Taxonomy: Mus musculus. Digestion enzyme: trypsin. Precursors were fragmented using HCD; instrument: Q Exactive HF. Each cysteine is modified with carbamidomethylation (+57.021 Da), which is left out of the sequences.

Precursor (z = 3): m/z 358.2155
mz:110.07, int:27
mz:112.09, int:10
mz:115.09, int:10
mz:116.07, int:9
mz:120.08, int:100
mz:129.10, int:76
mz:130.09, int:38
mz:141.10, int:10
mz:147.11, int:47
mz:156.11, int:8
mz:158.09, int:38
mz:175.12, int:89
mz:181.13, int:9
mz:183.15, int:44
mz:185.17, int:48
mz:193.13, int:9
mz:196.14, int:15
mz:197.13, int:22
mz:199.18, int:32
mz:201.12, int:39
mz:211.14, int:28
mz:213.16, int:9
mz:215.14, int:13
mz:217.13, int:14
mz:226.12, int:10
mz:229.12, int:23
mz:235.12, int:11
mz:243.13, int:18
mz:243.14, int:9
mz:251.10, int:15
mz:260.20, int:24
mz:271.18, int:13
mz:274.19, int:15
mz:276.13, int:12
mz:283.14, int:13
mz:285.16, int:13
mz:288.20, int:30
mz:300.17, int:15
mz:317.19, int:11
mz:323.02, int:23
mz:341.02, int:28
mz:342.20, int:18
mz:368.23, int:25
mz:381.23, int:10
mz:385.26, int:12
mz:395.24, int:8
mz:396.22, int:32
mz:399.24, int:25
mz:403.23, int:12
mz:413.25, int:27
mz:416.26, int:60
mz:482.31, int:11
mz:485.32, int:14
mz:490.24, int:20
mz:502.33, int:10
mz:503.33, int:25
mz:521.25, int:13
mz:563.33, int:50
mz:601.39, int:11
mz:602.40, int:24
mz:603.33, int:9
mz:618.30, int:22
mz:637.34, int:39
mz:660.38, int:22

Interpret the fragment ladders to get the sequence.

Precursor record: m/z 358.2155 | charge 3+ | neutral mass 1071.625 Da.

y series | from C-terminus | start H2O + H+ (19.018):
y1 175.12: +156.10 = R
y2 288.20: +113.08 = L/I
y3 416.26: +128.06 = Q
y4 563.33: +147.07 = F
y5 660.38: +97.05 = P
Step from the last y ion to MH+: 412.25 = unidentified residues

Here is the b series, read from the N-terminus and starting from a proton (1.007):
b2 243.14: +242.13 = possibly E + L/I, or K + N
b3 300.17: +57.03 = G
b4 413.25: +113.08 = L/I

That gives <242.13>GLPFQLR; these steps do not settle the rest. Read L as L or I.

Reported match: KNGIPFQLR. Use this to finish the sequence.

- KN: calculated 242.138, observed 242.13
Peptide mass: 1071.619 Da (calculated).

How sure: 99%
Annotated peaks: y1 at 175.12; y2 at 288.20; y3 at 416.26; y4 at 563.33; y5 at 660.38; b2 at 243.14; b3 at 300.17; b4 at 413.25; y1-NH3 at 158.09; y2-NH3 at 271.18; y3-NH3 at 399.24; b2-NH3 at 226.12; b3-NH3 at 283.14; b4-H2O at 395.24; b4-NH3 at 396.22; a4 at 385.26; int. NGI at 285.16; immonium R-NH3 at 112.09; immonium F at 120.08